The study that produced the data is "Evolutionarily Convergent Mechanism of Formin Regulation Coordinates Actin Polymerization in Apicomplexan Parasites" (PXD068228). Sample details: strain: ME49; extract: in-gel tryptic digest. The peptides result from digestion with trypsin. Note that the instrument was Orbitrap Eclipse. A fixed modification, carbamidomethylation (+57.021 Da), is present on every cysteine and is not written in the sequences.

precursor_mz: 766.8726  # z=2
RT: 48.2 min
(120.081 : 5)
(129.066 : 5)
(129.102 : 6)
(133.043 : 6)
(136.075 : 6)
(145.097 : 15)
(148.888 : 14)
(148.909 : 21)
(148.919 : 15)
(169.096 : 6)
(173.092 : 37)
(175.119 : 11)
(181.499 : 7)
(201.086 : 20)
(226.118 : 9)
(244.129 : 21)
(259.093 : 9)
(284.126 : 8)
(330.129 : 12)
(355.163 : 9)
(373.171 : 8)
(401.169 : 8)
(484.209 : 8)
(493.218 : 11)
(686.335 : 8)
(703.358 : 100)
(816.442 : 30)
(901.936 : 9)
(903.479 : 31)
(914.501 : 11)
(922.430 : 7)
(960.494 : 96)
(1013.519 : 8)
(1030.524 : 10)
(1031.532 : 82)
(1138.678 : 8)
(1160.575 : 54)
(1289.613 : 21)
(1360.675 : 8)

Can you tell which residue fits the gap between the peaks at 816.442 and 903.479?
The difference is 87.037, which corresponds to serine (S), residue mass 87.032.

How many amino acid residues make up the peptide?
A total of 15 residues.

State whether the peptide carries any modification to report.
No, none to report.

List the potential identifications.
TAAEEAGSLPLCASR
Assignment confidence: almost certain

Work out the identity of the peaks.
129.066 internal AG
133.043 imm. C(cam)
145.097 a2
173.092 b2
175.119 y1
201.086 internal AE
226.118 b3-H2O
244.129 b3
259.093 internal EE
330.129 internal AEE
355.163 b4-H2O
373.171 b4
401.169 internal AAEE
484.209 b5-H2O
493.218 y4
686.335 y6-NH3
703.358 y6
816.442 y7
903.479 y8
960.494 y9
1013.519 y10-H2O
1031.532 y10
1160.575 y11
1289.613 y12

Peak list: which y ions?
y1, y4, y6, y7, y8, y9, y10, y11 and y12.

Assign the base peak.
Peak at m/z 703.358, assigned y6: the last 6 residues (PLCASR), charge 1+.